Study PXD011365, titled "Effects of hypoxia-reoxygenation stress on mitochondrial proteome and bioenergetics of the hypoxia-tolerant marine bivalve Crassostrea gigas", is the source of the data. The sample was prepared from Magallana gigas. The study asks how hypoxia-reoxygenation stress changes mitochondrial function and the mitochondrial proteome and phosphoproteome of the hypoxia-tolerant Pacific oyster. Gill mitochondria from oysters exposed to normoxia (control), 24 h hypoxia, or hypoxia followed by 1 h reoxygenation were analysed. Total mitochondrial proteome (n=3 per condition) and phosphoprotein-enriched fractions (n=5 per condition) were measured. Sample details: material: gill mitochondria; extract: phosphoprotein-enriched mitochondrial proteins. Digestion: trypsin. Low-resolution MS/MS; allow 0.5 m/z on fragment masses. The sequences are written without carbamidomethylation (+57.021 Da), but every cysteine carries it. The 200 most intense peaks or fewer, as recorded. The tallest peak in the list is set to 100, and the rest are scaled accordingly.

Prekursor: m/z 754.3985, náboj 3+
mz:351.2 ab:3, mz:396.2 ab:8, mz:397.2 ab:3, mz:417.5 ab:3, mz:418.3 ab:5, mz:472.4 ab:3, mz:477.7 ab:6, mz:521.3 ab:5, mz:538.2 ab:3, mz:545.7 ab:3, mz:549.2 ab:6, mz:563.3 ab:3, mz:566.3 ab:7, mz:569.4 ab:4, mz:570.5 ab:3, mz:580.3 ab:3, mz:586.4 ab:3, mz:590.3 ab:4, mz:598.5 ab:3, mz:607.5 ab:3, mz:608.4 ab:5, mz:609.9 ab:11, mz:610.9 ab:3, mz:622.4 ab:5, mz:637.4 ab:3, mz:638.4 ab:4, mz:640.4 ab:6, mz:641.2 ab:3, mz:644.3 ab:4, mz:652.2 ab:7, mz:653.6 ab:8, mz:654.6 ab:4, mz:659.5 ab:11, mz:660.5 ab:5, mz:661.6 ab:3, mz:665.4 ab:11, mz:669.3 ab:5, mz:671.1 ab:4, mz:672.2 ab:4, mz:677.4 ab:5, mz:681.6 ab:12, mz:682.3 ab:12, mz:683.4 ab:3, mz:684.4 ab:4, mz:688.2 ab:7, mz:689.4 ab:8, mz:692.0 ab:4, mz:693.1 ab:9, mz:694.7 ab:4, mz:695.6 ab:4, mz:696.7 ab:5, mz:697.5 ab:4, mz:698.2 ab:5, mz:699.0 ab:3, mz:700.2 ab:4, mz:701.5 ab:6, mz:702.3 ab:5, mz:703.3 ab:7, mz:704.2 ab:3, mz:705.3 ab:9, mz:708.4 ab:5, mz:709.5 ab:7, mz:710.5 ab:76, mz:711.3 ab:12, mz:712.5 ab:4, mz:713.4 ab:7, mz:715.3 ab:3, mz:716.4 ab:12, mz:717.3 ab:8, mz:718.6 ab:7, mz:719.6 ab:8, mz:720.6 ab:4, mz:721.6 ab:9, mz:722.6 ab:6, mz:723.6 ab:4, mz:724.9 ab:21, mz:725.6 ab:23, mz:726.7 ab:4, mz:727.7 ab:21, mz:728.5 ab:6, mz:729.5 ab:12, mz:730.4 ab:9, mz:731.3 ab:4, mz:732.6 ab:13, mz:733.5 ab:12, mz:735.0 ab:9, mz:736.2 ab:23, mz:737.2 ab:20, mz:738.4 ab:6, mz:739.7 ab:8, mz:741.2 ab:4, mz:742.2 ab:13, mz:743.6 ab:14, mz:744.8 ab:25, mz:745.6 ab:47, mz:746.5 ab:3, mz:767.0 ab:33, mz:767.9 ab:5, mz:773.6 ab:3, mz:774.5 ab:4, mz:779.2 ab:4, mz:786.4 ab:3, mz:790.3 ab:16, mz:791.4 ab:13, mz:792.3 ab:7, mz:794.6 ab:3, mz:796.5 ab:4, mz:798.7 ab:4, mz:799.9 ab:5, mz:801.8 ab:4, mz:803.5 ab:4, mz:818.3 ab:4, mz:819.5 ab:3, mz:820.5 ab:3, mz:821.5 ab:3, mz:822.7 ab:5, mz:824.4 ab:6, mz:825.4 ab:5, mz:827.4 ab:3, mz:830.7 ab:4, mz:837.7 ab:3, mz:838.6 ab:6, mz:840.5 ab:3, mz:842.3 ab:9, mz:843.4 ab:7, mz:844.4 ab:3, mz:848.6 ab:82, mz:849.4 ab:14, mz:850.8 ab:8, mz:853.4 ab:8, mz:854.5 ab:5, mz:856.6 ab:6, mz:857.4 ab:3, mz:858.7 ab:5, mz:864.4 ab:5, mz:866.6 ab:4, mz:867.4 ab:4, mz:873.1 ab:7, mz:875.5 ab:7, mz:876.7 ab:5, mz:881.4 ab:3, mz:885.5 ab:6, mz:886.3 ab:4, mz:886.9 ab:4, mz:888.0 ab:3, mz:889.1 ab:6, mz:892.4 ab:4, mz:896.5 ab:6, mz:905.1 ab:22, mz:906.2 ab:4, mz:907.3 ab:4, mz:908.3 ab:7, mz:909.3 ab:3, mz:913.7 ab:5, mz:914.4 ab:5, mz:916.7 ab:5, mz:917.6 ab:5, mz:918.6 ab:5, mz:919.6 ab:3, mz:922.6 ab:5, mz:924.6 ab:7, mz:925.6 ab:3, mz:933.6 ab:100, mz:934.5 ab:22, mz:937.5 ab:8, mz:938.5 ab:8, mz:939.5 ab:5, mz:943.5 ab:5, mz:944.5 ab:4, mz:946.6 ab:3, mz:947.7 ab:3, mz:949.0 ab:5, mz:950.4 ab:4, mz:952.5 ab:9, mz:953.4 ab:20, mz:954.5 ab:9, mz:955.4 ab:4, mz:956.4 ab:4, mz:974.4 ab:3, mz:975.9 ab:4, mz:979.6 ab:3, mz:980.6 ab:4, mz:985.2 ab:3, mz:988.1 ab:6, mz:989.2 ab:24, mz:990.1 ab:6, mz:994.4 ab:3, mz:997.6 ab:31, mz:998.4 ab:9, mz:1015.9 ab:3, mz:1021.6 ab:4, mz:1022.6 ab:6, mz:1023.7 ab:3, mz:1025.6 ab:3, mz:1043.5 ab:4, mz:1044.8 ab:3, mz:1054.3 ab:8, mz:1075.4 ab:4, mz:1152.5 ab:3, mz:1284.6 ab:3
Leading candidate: GPIQGLYLGGSGAHPGGGVLGSPGR
Assignment confidence: 0.99
Calculated monoisotopic mass: 2260.1713 Da
Precursor error: +1.1 ppm
Intensity explained: 28%
Bond coverage: 10 of 24
Organism: Magallana gigas
Observed mass: 2260.174 Da
Peak annotations: {"396.2": "b4", "609.9": "y14++", "665.4": "y22+++", "682.3": "y16++", "710.5": "y17++", "729.5": "b7", "742.2": "y8", "767.0": "y18++", "842.3": "b8", "848.6": "y19++", "905.1": "y20++", "933.6": "y21++", "953.4": "y11", "954.5": "y11 iso1", "997.6": "y22++"}